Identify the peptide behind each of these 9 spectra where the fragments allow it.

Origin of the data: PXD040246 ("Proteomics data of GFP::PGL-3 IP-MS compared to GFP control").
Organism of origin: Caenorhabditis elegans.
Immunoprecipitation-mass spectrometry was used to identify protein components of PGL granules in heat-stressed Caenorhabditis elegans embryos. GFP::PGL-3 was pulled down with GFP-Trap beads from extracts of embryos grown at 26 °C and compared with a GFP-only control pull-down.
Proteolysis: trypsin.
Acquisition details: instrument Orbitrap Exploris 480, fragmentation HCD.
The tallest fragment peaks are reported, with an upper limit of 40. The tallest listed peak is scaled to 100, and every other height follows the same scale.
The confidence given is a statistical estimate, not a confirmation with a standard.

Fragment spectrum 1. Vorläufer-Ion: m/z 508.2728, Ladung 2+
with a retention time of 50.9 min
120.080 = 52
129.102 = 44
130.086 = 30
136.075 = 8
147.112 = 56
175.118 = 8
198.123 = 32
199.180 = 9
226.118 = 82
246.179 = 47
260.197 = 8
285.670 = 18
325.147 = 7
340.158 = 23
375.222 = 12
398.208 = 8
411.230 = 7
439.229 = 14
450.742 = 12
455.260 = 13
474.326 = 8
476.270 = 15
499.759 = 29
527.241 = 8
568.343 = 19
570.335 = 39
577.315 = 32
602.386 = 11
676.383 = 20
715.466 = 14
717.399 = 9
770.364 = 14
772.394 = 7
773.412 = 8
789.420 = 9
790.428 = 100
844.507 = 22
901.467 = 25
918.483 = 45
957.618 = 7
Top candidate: PQNVTTEVK
Conf.: almost certain, 99%
Molecular formula: C43H74N12O16 | Calculated mass: 1014.5346 Da | Matched intensity: 66% | Protein's organism: Caenorhabditis elegans | Termini: one end was not made by the enzyme | Order not fixed by the main ion series: none
Assigned peaks: 790.43 -> y7+, 226.12 -> b2+, 147.11 -> y1+, 246.18 -> y2+, 918.48 -> y8+, 129.10 -> y1-H2O+, 198.12 -> a2+, 577.32 -> y5+, 130.09 -> y1-NH3+, 499.76 -> p-NH3++, 340.16 -> b3+, 676.38 -> y6+, 476.27 -> y4+, 770.36 -> b7+, 439.23 -> b4+, 450.74 -> y8-H2O++, 375.22 -> y3+, 411.23 -> a4+

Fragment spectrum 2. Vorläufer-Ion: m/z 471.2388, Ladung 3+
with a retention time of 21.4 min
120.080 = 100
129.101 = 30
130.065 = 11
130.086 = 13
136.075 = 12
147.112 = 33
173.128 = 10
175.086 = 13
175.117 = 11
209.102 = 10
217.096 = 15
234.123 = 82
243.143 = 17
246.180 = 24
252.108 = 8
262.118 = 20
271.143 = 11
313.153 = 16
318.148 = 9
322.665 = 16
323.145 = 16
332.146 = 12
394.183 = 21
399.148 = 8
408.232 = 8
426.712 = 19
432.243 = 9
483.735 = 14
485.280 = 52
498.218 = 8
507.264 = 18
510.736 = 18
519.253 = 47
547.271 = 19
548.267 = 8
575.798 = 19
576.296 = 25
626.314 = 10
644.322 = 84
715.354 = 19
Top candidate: NFIANHAPN(deam)GEVK
Conf.: almost certain, 99%
Molecular formula: C62H94N18O20 | Calculated mass: 1410.6892 Da | Matched intensity: 68% | Protein's organism: Caenorhabditis elegans | Order not fixed by the main ion series: N1-F2, I3-A4, G10-E11
Assigned peaks: 120.08 -> F immonium, 644.32 -> y6+, 234.12 -> a2+, 147.11 -> y1+, 129.10 -> y1-H2O+, 576.30 -> y11++ M+1, 246.18 -> y2+, 394.18 -> ANHA internal, 262.12 -> b2+, 715.35 -> y7+, 426.71 -> y8++, 547.27 -> y5+, 575.80 -> y11++, 322.67 -> y6++, 323.15 -> ANH internal, 483.74 -> y9++, 130.09 -> y1-NH3+, 626.31 -> y6-H2O+, 209.10 -> HA internal, 432.24 -> y4+, 399.15 -> PN(deam)GE internal, 252.11 -> NH internal, 498.22 -> PN(deam)GEV internal

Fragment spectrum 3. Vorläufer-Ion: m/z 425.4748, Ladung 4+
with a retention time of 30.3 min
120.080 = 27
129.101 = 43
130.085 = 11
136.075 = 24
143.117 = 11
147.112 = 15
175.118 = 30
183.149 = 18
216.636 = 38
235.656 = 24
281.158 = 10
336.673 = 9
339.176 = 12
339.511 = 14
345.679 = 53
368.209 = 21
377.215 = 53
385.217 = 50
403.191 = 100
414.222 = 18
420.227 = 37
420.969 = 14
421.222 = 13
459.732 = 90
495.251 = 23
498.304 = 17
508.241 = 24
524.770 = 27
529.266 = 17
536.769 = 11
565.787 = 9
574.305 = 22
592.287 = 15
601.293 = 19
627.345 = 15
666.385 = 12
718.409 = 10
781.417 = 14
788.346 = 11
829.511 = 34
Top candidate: IRDLET(-h2o)ALDEETRR
Conf.: highly likely, 90%
Molecular formula: C70H119N23O26 | Calculated mass: 1697.8697 Da | Matched intensity: 54% | Protein's organism: Caenorhabditis elegans | Order not fixed by the main ion series: R2-D3, T12-R13
Assigned peaks: 403.19 -> y6++, 459.73 -> y7++, 345.68 -> y5++, 385.22 -> b3+, 216.64 -> y3++, 175.12 -> y1+, 495.25 -> y8++, 601.29 -> y10++, 529.27 -> y13+++, 498.30 -> b4+, 627.35 -> b5+, 592.29 -> y10-H2O++, 420.97 -> p-H2O++++, 781.42 -> b7+, 421.22 -> p-H2O++++ M+1, 788.35 -> y6-NH3+, 536.77 -> y9++, 281.16 -> y4++, 336.67 -> y5-H2O++

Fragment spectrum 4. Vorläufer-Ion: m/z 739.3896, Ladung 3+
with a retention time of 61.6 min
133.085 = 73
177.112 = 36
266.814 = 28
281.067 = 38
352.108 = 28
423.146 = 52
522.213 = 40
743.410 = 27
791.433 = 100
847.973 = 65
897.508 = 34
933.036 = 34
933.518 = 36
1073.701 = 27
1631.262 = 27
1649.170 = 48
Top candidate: C(pyrocam)HAAVIPALLESLDRTDVPR
Conf.: about even, 40%
Assigned peaks: 791.43 -> y14++, 847.97 -> y15++, 423.15 -> b4+, 522.21 -> b5+, 281.07 -> b2+, 897.51 -> y16++, 933.04 -> y17++, 352.11 -> b3+, 743.41 -> y6+

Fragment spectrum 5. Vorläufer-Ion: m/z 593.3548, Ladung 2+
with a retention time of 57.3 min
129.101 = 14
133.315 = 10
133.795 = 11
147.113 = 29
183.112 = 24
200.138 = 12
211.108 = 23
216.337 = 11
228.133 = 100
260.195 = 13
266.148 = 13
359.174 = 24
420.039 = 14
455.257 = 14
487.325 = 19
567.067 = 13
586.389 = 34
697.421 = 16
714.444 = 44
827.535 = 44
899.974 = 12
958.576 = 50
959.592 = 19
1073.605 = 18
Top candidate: INMLQVNILK
Conf.: almost certain, 99%
Molecular formula: C53H96N14O14S | Calculated mass: 1184.6951 Da | Matched intensity: 75% | Protein's organism: Caenorhabditis elegans | Termini: one end was not made by the enzyme | Order not fixed by the main ion series: I1-N2, N7-I8
Assigned peaks: 228.13 -> b2+, 958.58 -> y8+, 827.54 -> y7+, 714.44 -> y6+, 586.39 -> y5+, 147.11 -> y1+, 359.17 -> b3+, 211.11 -> b2-NH3+, 487.33 -> y4+, 697.42 -> y6-NH3+, 455.26 -> LQVN internal, 129.10 -> y1-H2O+, 260.20 -> y2+, 200.14 -> a2+

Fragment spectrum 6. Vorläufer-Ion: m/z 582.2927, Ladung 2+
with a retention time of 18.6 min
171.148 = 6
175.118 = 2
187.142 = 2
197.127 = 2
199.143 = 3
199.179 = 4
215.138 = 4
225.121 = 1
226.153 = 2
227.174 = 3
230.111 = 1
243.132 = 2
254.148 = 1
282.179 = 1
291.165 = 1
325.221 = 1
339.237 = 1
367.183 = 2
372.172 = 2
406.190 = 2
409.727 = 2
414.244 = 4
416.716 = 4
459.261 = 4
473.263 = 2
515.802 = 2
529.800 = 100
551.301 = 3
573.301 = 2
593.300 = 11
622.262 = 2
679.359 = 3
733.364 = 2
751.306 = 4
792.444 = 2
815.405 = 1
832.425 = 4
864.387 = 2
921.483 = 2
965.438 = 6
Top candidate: VVTIETDN(deam)GSK
Conf.: highly likely, 90%
Molecular formula: C48H82N12O21 | Calculated mass: 1162.5717 Da | Matched intensity: 13% | Order not fixed by the main ion series: T6-D7, G9-K11
Assigned peaks: 171.15 -> a2+, 965.44 -> y9+, 751.31 -> y7+, 199.14 -> b2+, 864.39 -> y8+, 622.26 -> y6+, 406.19 -> y4+, 291.17 -> y3+, 282.18 -> b3-H2O+

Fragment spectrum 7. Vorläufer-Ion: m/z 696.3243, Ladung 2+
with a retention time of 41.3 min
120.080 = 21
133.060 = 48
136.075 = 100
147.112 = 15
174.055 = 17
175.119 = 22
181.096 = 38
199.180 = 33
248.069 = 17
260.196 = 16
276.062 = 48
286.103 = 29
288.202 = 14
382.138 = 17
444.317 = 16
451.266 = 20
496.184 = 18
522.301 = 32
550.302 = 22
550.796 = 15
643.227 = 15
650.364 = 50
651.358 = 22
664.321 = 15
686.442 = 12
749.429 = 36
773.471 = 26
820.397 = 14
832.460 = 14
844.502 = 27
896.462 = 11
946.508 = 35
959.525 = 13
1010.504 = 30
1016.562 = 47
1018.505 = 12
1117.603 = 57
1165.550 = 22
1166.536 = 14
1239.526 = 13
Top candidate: YW(diox)NM(ox)VQAYLR
Conf.: highly likely, 90%
Molecular formula: C63H90N16O18S | Calculated mass: 1390.6340 Da | Matched intensity: 40% | Protein's organism: Caenorhabditis elegans | Order not fixed by the main ion series: Y1-W2
Assigned peaks: 136.08 -> Y immonium, 650.36 -> y5+, 749.43 -> y6+, 946.51 -> y8-CH4SO+, 522.30 -> y4+, 1010.50 -> y8+, 175.12 -> y1+, 451.27 -> y3+, 496.18 -> b3+, 382.14 -> b2+, 664.32 -> p-CH4SO++, 643.23 -> b4+, 288.20 -> y2+, 896.46 -> y7+

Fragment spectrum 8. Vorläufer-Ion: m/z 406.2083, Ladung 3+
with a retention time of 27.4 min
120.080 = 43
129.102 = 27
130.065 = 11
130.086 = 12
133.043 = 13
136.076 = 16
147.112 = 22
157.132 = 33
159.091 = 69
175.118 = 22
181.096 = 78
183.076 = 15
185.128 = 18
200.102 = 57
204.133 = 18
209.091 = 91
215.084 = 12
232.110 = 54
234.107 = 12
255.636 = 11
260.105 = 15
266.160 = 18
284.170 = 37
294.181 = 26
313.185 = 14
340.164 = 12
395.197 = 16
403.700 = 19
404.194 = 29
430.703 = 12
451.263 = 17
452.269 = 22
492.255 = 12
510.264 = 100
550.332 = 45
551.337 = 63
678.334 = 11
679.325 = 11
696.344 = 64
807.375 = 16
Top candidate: (pyro)-EPLAQWPEHK
Conf.: more likely than not, 75%
Assigned peaks: 510.26 -> y4+, 209.09 -> b2+, 181.10 -> a2+, 159.09 -> W immonium, 696.34 -> y5+, 200.10 -> AQ internal, 284.17 -> y2+, 157.13 -> LA-CO internal, 404.19 -> y6-NH3++, 129.10 -> y1-H2O+, 294.18 -> a3+, 147.11 -> y1+, 403.70 -> y6-H2O++, 185.13 -> LA internal, 266.16 -> y2-H2O+, 395.20 -> y3-H2O+, 807.38 -> y6-NH3+, 313.19 -> LAQ internal, 492.26 -> y4-H2O+, 340.16 -> y5-NH3++, 130.09 -> y1-NH3+, 678.33 -> y5-H2O+, 255.64 -> y4++

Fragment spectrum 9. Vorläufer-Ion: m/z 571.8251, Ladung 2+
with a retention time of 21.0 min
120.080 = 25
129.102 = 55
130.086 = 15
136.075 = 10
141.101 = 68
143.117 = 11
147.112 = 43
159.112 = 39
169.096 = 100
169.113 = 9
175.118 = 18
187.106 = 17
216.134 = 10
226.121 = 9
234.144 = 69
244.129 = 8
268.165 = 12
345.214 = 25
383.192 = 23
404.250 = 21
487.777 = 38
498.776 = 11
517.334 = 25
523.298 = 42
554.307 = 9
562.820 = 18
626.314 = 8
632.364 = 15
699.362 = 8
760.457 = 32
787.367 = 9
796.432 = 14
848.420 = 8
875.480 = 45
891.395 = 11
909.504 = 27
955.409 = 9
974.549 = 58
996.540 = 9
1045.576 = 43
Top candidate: PAVDKDLGISK
Conf.: almost certain, 99%
Molecular formula: C50H87N13O17 | Calculated mass: 1141.6343 Da | Matched intensity: 77% | Protein's organism: Caenorhabditis elegans | Order not fixed by the main ion series: G8-I9
Assigned peaks: 169.10 -> b2+, 234.14 -> y2+, 141.10 -> a2+, 974.55 -> y9+, 129.10 -> y1-H2O+, 875.48 -> y8+, 147.11 -> y1+, 1045.58 -> y10+, 523.30 -> y10++, 487.78 -> y9++, 760.46 -> y7+, 909.50 -> b9+, 517.33 -> y5+, 383.19 -> b4+, 404.25 -> y4+, 562.82 -> p-H2O++, 130.09 -> y1-NH3+, 632.36 -> y6+, 268.17 -> b3+, 498.78 -> b10++, 216.13 -> y2-H2O+, 996.54 -> b10+, 626.31 -> b6+, 244.13 -> DK internal